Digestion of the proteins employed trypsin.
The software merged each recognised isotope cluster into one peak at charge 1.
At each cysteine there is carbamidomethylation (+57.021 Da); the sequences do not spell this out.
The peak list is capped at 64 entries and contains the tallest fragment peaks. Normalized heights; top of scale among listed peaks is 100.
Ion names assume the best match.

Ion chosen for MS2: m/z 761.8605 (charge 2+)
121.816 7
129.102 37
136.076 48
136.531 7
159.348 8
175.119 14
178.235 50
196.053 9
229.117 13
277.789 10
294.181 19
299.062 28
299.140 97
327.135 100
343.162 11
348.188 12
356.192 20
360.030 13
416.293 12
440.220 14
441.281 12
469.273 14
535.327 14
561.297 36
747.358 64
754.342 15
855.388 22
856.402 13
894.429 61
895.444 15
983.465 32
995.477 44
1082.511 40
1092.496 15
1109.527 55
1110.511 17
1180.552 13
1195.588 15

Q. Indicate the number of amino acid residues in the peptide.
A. 14 amino acid residues.

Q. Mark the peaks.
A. y1 +R = 175.119 | y5 = 561.297 | y7 +GE = 747.358 | y8 +F = 894.429 | y9 +T = 995.477 | y10 +N = 1109.527 | y11 +A = 1180.552 | b2 +LD = 229.117 | b3 +N = 343.162 | y10-NH3 = 1092.496

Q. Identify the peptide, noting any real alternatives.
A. LDNANTFGEGESLR
How sure: 0.99

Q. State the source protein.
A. SFRICE_000483 (SFRICE_000483, A0A2H1VH60, Spodoptera frugiperda), residues 86 to 99 (shared; other genes: 3).